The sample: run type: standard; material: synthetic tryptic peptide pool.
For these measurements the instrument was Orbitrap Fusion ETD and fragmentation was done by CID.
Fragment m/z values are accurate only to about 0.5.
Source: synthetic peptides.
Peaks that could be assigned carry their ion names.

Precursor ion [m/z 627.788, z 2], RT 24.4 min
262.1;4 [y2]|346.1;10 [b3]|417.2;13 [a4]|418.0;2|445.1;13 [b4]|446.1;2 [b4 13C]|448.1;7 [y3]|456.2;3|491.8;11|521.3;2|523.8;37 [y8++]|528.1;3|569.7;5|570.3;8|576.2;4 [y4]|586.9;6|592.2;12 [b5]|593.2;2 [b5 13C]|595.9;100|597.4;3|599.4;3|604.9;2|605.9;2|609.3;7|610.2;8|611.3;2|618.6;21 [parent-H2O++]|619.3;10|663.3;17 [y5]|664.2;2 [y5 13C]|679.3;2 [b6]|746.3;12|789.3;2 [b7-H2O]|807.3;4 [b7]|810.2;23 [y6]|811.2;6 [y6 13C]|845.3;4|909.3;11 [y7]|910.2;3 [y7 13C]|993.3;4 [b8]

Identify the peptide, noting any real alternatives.
(pyro)-QPHVM(ox)SQWSR
Estimated confidence: 99%

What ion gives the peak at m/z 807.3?
mz=807.3; ion=b7; description=the first 7 residues (QPHVMSQ), charge 1+

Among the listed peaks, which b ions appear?
b3, b4, b5, b6, b7 and b8.

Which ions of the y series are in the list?
y2, y3, y4, y5, y6, y7 and y8.